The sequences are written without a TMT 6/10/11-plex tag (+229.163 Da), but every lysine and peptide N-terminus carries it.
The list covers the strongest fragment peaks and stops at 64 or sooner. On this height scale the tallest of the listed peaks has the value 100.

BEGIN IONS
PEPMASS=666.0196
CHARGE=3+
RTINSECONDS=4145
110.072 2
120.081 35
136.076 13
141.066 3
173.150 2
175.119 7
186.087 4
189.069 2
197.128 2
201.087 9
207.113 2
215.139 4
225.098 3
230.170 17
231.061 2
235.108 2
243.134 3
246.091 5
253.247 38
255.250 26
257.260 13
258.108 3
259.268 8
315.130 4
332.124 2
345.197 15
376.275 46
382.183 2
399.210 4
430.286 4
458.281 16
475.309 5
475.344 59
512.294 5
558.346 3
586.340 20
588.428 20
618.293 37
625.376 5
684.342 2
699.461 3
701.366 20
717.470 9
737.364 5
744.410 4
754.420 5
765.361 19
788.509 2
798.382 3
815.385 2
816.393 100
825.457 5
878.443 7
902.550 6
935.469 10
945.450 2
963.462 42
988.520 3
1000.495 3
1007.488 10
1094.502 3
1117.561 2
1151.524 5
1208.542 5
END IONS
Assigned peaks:
| m/z | ion |
|---|---|
| 376.275 | y1 +K |
| 475.344 | y2 +V |
| 588.428 | y3 +I |
| 717.470 | y4 +E |
| 788.509 | y5 +A |
| 902.550 | y7 +GG |
| 345.197 | b1 +D |
| 458.281 | b2 +L |
| 586.340 | b3 +Q |
| 701.366 | b4 +D |
| 816.393 | b5 +D |
| 963.462 | b6 +F |
| 1094.502 | b7 +M |
| 1151.524 | b8 +G |
| 1208.542 | b9 +G |
| 699.461 | y4-H2O |
| 684.342 | b4-NH3 |
| 798.382 | b5-H2O |
| 945.450 | b6-H2O |
| 430.286 | a2 |
| 558.346 | a3 |
| 935.469 | a6 |
| 186.087 | internal-GGA |
| 189.069 | internal-MG |
| 201.087 | internal-AE |
| 215.139 | internal-EI-CO |
| 231.061 | internal-DD |
| 243.134 | internal-EI |
| 246.091 | internal-MGG |
| 258.108 | internal-GAE |
| 315.130 | internal-GGAE |
| 120.081 | Imm-F |
| 230.170 | intact tag |
Proposed sequence: DLQDDFMGGAEIVK
Confidence in the match: secure
PTMs: only the fixed ones; Elemental formula: C82[13C]8H144N18[15N]2O28S; Theoretical neutral mass: 1995.0389 Da; Intensity explained: 66%; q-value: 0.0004; Stretches of unproven order: none

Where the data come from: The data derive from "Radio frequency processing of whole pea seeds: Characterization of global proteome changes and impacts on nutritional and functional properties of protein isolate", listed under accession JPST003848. This sample is of Lathyrus oleraceus subsp. oleraceus origin. Recorded for this sample: material: seed protein isolate. Digestion of the proteins employed trypsin. The data come from Q Exactive.